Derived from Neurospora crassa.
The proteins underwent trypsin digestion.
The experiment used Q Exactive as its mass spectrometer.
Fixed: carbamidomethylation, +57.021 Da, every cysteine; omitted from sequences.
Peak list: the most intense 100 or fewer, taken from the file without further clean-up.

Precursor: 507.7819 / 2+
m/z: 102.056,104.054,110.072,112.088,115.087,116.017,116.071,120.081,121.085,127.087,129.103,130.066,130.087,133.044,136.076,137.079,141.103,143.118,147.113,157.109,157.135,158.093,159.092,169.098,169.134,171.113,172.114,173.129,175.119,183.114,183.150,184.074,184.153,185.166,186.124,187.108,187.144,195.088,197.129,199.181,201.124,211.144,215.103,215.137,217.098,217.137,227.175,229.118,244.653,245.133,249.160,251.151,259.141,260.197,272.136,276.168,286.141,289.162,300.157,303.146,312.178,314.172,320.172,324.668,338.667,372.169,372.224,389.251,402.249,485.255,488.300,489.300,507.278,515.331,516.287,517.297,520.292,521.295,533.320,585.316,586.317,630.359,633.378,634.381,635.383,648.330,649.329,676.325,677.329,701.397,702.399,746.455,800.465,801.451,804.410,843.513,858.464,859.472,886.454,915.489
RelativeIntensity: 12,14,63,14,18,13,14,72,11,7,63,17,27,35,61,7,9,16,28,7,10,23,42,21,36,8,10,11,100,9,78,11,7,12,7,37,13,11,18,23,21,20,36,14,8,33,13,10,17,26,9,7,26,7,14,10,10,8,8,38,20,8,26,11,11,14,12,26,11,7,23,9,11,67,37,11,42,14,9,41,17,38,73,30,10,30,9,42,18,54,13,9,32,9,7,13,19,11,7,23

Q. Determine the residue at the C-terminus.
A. Residue: arginine (R).

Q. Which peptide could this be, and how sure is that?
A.
1. VDVADLLNR (confident)

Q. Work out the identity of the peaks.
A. 112.088 is immonium R-NH3 | 157.109 is y1-H2O | 158.093 is y1-NH3 | 175.119 is y1 | 187.108 is a2 | 215.103 is b2 | 272.136 is y2-NH3 | 286.141 is internal DVA | 289.162 is y2 | 300.157 is internal ADL | 314.172 is b3 | 402.249 is y3 | 515.331 is y4 | 630.359 is y5 | 701.397 is y6 | 702.399 is y6 isotope | 800.465 is y7 | 915.489 is y8

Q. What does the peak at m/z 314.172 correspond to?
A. The identity of the m/z 314.172 peak is b3: the first 3 residues (VDV), charge 1+.